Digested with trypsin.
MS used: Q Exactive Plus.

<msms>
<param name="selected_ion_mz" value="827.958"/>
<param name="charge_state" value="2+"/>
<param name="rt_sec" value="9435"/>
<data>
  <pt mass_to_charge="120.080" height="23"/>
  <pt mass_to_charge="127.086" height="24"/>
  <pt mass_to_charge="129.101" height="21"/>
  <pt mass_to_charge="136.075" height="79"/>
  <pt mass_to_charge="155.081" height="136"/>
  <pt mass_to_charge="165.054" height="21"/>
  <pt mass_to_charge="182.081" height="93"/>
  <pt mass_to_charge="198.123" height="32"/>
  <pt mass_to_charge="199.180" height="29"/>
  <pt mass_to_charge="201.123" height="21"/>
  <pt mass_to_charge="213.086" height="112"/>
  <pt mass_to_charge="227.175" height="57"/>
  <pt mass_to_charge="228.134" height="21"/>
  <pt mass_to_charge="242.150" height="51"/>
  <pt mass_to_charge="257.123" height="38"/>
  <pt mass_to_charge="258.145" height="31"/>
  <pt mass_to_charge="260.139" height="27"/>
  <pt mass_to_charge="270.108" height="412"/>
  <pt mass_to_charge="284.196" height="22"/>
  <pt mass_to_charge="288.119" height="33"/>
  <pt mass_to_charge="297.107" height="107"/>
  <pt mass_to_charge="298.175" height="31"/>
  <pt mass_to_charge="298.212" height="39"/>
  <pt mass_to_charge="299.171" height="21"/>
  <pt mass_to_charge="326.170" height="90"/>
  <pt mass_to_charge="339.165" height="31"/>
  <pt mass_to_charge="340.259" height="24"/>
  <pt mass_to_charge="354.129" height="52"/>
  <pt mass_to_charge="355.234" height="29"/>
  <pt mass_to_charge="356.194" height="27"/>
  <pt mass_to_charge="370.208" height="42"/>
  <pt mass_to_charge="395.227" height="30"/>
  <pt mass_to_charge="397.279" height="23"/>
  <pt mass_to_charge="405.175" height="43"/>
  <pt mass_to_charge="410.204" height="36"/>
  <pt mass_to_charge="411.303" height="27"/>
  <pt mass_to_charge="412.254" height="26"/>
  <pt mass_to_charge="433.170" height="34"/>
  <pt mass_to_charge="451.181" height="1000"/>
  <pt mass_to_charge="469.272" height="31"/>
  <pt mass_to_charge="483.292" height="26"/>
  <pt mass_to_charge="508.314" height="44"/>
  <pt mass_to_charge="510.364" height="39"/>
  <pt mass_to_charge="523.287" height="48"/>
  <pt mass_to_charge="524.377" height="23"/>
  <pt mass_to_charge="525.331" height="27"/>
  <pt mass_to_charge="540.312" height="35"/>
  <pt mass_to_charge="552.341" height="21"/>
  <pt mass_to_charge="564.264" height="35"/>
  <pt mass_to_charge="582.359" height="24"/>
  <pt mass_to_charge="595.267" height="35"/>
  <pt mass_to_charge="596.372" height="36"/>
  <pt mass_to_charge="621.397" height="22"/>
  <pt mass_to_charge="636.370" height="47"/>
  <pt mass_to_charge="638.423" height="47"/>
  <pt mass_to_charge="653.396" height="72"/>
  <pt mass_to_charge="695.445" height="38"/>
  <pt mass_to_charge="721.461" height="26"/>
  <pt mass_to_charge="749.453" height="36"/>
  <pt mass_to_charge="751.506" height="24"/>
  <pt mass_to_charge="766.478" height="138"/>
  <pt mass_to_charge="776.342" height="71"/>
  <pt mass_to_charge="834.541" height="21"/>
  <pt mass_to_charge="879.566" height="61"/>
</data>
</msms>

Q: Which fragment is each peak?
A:
182.081 → y1
297.107 → y2
354.129 → y3
451.181 → y4
564.264 → y5
776.342 → y7
227.175 → b2
340.259 → b3
596.372 → b5
695.445 → b6
766.478 → b7
879.566 → b8
433.170 → y4-18
749.453 → b7-17
199.180 → a2
127.086 → int. PG-28
155.081 → int. PG
213.086 → int. PD
228.134 → int. QV
242.150 → int. LQ
257.123 → int. QQ
270.108 → int. PGD
284.196 → int. VAL
299.171 → int. QVA
326.170 → int. LPD
355.234 → int. LLQ
356.194 → int. QQV
370.208 → int. LQQ
412.254 → int. QVAL
469.272 → int. LQQV
483.292 → int. LLQQ
595.267 → int. PDIPGD
136.075 → immonium Y

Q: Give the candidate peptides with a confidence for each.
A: LLLQQVALPDIPGDY (0.99)

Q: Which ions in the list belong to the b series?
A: b2, b3, b5, b6, b7 and b8.

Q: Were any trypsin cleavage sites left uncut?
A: No missed cleavages.

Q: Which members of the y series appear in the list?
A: y1, y2, y3, y4, y5 and y7.

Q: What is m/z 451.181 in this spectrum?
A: m/z 451.181 is labelled y4, which refers to the last 4 residues (PGDY), charge 1+.